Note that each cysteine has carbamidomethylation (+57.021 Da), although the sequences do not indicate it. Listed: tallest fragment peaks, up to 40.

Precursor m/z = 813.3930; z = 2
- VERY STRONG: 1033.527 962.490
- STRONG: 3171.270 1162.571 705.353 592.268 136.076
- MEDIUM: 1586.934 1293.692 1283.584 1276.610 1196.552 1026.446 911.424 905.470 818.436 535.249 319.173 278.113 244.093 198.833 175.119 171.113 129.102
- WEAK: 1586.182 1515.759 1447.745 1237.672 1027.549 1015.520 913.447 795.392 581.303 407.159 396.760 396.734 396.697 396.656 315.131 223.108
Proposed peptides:
1. VSYNEAGSLIGSEGSR 99%
PTMs: none
Molecular formula: C67H108N20O27
Calculated mass: 1624.7693 Da
Order not shown by the fragments: V1-Y3, S12-E13, G14-S15
Interpreted peaks: y1 (175.119) | y3 (319.173) | y5 (535.249) | y6 (592.268) | y7 (705.353) | y8 (818.436) | y9 (905.470) | y10 (962.490) | y11 (1033.527) | y12 (1162.571) | y13 (1276.610) | y11-H2O (1015.520) | internal IG (171.113) | internal NE (244.093) | internal YN (278.113) | internal NEA (315.131) | internal YNE (407.159) | imm(Y) (136.076)

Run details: Material from Schistosoma mansoni was analysed. Sample details: material: esophageal fragment; time: adult, 45 days after mouse infection. The protease here was trypsin.